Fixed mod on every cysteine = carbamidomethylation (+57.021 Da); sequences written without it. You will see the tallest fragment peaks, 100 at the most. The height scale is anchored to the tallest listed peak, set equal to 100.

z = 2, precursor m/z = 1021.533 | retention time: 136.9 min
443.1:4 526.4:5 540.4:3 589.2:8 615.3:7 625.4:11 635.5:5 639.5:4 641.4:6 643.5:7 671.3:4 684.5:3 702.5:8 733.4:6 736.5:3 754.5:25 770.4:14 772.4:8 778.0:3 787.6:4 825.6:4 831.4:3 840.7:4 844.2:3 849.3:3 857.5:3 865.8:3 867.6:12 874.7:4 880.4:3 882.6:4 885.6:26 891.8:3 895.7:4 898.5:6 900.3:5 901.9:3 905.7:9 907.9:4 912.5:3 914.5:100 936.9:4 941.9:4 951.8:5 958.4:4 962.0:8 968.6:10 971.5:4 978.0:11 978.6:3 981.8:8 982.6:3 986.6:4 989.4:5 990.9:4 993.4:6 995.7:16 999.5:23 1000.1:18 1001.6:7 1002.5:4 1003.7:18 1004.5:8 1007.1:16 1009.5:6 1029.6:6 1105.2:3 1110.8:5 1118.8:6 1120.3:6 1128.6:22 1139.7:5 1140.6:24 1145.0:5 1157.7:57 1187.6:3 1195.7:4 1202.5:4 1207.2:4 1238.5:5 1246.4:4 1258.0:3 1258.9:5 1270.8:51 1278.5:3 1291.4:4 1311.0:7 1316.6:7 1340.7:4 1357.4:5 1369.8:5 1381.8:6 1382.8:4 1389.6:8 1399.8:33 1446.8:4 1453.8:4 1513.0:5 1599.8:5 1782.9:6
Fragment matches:
- y5, 589.2
- a6, 615.3
- b6-H2O, 625.4
- b6, 643.5
- y6-H2O, 684.5
- y6, 702.5
- b7-H2O, 754.5
- b7, 772.4
- a8, 857.5
- b8-H2O, 867.6
- b8, 885.6
- y16-H2O++, 905.7
- y8, 914.5
- b9-H2O, 995.7
- y9, 1029.6
- b10-H2O, 1110.8
- b10, 1128.6
- y10-H2O, 1139.7
- y10-NH3, 1140.6
- y10, 1157.7
- y11, 1270.8
- b12, 1340.7
- y12-H2O, 1381.8
- y12, 1399.8
- b13, 1453.8
- y13, 1513.0
- y14, 1599.8
- b16, 1782.9
Proposed sequence: TILDSLEIQDPDLAEEIK
Estimated confidence: 99%
Other contenders: none
PTMs: none
Chemical formula: C89H148N20O34
Calculated mass: 2041.0467 Da
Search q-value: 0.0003
Protein match: Flagellar motor switch protein FliG (fliG, P23448)
Residues: 218-235
Residues whose order the peaks leave open: T1-D4, P11-D12, A14-E16, I17-K18

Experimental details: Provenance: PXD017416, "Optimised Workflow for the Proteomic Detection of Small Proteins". Sample species: Bacillus subtilis subsp. subtilis str. 168. Conditions of this sample: strain: 168 trp+; material: cells; extract: Lys-C digest; method: LTQ Orbitrap Elite, CID. Precursors were fragmented using CID. Expect fragment mass errors of up to 0.5 m/z.